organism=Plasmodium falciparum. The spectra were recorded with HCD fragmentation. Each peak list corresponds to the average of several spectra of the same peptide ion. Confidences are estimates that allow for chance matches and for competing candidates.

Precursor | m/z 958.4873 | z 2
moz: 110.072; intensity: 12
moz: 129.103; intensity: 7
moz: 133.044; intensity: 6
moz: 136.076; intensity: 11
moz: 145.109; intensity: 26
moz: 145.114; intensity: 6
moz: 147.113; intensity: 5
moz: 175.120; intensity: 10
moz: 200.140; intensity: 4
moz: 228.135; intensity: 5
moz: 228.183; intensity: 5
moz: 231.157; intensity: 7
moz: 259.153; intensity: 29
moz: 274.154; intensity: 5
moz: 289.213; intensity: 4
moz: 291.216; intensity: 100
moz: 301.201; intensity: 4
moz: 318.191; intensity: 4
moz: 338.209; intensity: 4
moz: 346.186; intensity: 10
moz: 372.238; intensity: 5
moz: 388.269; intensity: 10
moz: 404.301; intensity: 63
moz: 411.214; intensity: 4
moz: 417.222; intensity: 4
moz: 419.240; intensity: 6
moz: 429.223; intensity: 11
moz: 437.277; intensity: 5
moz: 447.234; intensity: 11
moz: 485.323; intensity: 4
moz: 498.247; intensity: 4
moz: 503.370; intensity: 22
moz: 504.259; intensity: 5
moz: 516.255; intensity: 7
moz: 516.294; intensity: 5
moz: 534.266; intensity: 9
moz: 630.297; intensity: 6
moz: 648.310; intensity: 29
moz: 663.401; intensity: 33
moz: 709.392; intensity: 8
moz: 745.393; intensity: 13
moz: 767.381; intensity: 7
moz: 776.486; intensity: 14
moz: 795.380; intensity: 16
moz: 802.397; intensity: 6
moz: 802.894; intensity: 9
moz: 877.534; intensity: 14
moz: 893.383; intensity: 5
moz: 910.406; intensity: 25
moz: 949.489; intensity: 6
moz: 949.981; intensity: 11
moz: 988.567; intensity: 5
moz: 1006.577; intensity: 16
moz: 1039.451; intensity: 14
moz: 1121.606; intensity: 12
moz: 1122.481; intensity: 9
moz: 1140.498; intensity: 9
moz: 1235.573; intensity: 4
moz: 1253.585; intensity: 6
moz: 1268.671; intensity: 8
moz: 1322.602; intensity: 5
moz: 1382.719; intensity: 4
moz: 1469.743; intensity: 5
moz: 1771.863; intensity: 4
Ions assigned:
291.216,y1 +K[iTRAQ4plex]
404.301,y2 +L
503.370,y3 +V
663.401,y4 +C[Carbamidomethyl]
776.486,y5 +L
877.534,y6 +T
1006.577,y7 +E
1121.606,y8 +D
1268.671,y9 +F
1382.719,y10 +N
1469.743,y11 +S
259.153,b1 +[iTRAQ4plex]-N
346.186,b2 +S
447.234,b3 +T
534.266,b4 +S
648.310,b5 +N
795.380,b6 +F
910.406,b7 +D
1039.451,b8 +E
1140.498,b9 +T
1253.585,b10 +L
988.567,y7-H2O
429.223,b3-H2O
516.255,b4-H2O
630.297,b5-H2O
893.383,b7-NH3
1122.481,b9-H2O
1235.573,b10-H2O
231.157,a1
318.191,a2
419.240,a3
767.381,a6
949.489,precursor-H2O 2+
949.981,precursor-NH3 2+
133.044,imm C(cam)
145.109,tag ion
Possible sequences:
1) [iTRAQ4plex]-NSTSNFDETLC[Carbamidomethyl]VLK[iTRAQ4plex] (0.99)
Intensity explained: 77%
Bond coverage: 13 of 13
Residues whose order the peaks leave open: none